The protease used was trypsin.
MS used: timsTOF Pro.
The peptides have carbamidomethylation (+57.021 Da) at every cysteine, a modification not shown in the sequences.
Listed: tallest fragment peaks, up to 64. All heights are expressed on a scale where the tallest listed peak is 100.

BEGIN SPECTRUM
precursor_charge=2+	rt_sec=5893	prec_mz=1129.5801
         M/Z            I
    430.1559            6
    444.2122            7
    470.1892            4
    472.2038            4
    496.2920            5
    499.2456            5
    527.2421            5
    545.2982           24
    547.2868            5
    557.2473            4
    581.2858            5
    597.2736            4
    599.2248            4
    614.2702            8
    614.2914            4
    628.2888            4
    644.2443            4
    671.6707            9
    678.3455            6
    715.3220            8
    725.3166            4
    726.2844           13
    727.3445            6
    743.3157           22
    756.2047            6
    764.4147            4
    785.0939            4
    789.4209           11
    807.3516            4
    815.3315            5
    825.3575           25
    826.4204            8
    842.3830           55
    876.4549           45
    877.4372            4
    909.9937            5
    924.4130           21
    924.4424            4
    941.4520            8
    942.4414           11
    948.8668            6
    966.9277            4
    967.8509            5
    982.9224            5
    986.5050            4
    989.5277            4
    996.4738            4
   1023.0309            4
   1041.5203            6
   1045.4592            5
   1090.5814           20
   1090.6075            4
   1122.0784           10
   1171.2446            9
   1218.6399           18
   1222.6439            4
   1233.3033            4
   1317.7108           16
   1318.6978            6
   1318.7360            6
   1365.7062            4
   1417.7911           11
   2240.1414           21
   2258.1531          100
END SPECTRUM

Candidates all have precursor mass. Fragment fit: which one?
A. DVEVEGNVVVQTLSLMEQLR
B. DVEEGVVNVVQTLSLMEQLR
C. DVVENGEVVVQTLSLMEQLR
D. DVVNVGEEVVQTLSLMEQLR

Option: C; peptide: DVVENGEVVVQTLSLMEQLR. In terms of matched b and y ions, the counts are 10 for A, 9 for B, 12 for C and 9 for D.

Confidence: secure
Peak labels: y4 = 545.2982, y6 = 789.4209, y7 = 876.4549, y8 = 989.5277, y9 = 1090.5814, y10 = 1218.6399, y11 = 1317.7108, b5 = 557.2473, b6 = 614.2702, b7 = 743.3157, b8 = 842.3830, b9 = 941.4520, b7-18 = 725.3166, b7-17 = 726.2844, b8-17 = 825.3575, b9-17 = 924.4130, a7 = 715.3220, prec = 2258.1531, int ENGE = 430.1559